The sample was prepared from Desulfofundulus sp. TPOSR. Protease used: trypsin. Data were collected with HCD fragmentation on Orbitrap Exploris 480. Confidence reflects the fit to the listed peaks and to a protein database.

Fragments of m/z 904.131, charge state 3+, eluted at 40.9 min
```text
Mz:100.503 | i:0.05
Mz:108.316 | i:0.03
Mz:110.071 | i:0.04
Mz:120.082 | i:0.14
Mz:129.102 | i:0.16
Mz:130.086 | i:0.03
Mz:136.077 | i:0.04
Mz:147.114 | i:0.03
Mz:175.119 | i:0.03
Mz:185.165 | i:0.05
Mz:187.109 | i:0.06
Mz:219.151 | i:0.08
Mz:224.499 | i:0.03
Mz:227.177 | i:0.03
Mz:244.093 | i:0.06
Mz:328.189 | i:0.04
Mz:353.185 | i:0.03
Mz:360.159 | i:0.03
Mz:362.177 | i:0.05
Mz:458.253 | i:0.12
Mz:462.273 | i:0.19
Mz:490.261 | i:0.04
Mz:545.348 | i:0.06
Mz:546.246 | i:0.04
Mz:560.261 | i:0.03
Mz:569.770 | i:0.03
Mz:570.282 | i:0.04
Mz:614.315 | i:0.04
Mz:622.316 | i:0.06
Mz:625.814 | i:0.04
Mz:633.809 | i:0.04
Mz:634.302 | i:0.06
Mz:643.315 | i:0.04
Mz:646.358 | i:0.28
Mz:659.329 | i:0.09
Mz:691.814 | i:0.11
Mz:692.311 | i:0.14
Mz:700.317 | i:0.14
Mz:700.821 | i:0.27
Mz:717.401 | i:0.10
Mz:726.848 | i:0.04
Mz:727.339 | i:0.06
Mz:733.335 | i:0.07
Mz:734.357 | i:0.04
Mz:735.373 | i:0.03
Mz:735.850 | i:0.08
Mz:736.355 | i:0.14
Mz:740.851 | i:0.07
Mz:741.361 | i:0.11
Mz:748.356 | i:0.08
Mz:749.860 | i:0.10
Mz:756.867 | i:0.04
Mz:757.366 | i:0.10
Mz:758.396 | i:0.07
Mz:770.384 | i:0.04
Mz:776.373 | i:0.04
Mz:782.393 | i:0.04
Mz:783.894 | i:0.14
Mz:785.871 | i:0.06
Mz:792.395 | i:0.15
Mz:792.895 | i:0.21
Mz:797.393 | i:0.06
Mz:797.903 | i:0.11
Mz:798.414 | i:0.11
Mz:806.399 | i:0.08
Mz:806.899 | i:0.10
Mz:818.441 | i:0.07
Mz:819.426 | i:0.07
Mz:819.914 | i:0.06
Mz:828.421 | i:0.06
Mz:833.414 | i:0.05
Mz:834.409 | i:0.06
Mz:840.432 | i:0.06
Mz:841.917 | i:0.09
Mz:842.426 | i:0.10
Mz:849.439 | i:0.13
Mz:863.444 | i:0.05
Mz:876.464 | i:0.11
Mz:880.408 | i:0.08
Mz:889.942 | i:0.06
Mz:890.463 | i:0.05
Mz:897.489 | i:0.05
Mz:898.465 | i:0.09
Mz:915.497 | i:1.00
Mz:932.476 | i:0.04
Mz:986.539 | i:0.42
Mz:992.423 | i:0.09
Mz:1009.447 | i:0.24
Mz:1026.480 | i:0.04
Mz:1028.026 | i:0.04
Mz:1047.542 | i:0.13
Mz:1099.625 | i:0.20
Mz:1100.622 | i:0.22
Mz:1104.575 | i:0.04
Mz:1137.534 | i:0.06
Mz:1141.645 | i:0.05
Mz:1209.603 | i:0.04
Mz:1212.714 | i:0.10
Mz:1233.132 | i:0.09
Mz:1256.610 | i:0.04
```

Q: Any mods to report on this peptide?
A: The answer is no.

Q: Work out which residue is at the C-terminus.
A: It is lysine (K).

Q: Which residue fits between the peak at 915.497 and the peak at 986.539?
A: A residue mass of 71.037, that of alanine (A), matches the observed gap of 71.042.

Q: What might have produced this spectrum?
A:
- QDFDRAFEKFDVLLAPTAPSPAFK: 0.90

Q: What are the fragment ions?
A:
147.114 y1
462.273 y4
646.358 y6
717.401 y7
818.441 y8
915.497 y9
458.253 y9++
986.539 y10
1099.625 y11
1212.714 y12
244.093 b2
733.335 b6
880.408 b7
1009.447 b8
1137.534 b9
700.317 b11++
749.860 b12++
806.399 b13++
898.465 b15++
129.102 y1-H2O
130.086 y1-NH3
897.489 y9-H2O
992.423 b8-NH3
560.261 b9-H2O++
633.809 b10-H2O++
634.302 b10-NH3++
691.814 b11-NH3++
740.851 b12-H2O++
797.393 b13-H2O++
889.942 b15-NH3++
227.177 int(LL)
328.189 int(DVL)
353.185 int(APSP)
120.082 Imm-F
692.311 b11-NH3++ isotope
806.899 b13++ isotope
1100.622 y11 isotope

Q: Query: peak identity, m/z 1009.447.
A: m/z 1009.447 is assigned as b8, that is, the first 8 residues (QDFDRAFE), charge 1+.

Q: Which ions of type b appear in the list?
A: b2, b6, b7, b8, b9, b11, b12, b13 and b15.

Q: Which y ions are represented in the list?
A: y1, y4, y6, y7, y8, y9, y10, y11 and y12.

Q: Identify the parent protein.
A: Glutamyl-tRNA(Gln) amidotransferase subunit A (gatA, A0A1M6ITT8, Desulfofundulus thermosubterraneus), residues 388 to 411.